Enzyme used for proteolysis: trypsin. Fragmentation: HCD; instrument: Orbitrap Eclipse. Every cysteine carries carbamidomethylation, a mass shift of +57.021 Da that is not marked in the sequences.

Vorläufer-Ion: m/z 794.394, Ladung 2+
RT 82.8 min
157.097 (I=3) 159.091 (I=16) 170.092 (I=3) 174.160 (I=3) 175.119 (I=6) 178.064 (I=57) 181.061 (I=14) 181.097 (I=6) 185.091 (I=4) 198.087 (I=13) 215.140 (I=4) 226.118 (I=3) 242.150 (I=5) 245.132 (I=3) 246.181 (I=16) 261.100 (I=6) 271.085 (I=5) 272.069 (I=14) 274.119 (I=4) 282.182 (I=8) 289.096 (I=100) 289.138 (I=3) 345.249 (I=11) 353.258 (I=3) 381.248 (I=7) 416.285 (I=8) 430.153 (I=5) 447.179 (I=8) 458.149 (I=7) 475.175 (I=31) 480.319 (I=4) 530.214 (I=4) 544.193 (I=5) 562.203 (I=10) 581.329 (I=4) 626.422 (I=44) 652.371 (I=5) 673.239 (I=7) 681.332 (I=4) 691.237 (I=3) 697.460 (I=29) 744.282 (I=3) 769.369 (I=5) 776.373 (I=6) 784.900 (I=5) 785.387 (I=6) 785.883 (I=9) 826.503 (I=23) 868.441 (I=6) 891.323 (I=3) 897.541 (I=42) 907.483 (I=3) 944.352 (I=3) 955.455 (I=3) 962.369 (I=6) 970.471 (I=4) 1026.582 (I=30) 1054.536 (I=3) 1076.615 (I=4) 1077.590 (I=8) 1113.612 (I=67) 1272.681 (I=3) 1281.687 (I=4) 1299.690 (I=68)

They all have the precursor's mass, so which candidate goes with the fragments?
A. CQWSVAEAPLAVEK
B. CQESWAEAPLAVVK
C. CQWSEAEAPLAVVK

Option C, CQWSEAEAPLAVVK.

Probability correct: 0.99
What each peak is: 159.091 (W immonium), 246.181 (y2), 261.100 (a2), 271.085 (b2-18), 272.069 (b2-17), 274.119 (int(WS)), 282.182 (int(APL)), 289.096 (b2), 345.249 (y3), 381.248 (int(PLAV)), 416.285 (y4), 447.179 (a3), 458.149 (b3-17), 475.175 (b3), 480.319 (int(PLAVV)), 544.193 (b4-18), 562.203 (b4), 626.422 (y6), 673.239 (b5-18), 697.460 (y7), 744.282 (b6-18), 785.387 (precursor-18(2+)), 785.883 (precursor-17(2+)), 826.503 (y8), 891.323 (b7), 897.541 (y9), 944.352 (b8-18), 962.369 (b8), 1026.582 (y10), 1113.612 (y11), 1281.687 (y12-18), 1299.690 (y12)